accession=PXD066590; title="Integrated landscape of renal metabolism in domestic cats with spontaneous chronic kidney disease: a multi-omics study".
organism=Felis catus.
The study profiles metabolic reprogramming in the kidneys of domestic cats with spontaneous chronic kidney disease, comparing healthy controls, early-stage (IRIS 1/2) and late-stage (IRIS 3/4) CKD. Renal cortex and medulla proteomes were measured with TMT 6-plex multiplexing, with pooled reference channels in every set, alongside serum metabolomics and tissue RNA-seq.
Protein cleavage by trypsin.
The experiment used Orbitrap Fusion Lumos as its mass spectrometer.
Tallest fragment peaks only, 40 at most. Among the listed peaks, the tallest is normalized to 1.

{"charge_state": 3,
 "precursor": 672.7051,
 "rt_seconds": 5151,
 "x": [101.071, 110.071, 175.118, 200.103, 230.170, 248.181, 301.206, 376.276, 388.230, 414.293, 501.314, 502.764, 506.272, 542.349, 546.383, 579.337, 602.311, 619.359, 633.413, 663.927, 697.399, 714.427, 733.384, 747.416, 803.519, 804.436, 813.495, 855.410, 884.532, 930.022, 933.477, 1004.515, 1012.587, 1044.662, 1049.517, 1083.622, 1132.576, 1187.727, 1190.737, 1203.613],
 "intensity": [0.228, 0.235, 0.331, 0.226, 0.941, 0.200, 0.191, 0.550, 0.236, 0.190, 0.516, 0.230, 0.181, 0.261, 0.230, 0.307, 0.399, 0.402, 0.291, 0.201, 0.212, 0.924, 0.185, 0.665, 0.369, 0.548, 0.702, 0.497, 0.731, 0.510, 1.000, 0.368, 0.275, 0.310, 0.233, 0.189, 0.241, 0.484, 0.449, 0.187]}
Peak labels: y1 +R = 175.118, y3 +VN = 388.230, y4 +L = 501.314, y6 +NV = 714.427, y7 +V = 813.495, y8 +A = 884.532, y9 +Q = 1012.587, y10 +A = 1083.622, b4 = 506.272, b5 +L = 619.359, b6 +Q = 747.416, b7 +G = 804.436, b8 +E = 933.477, b9 +A = 1004.515, b9²⁺ = 502.764, b10 +Q = 1132.576, b11 +A = 1203.613, b11²⁺ = 602.311, y6-NH3 = 697.399, int(AQ) = 200.103, imm Q = 101.071
Match: RVYSLQGEAQAVNVLVNR
Reliability: near certain
Molecular formula: C87H146N28O27
Calculated monoisotopic mass: 2015.0912 Da
Error: +1.1 ppm
Intensity explained: 57%
Bond coverage: 12 of 17
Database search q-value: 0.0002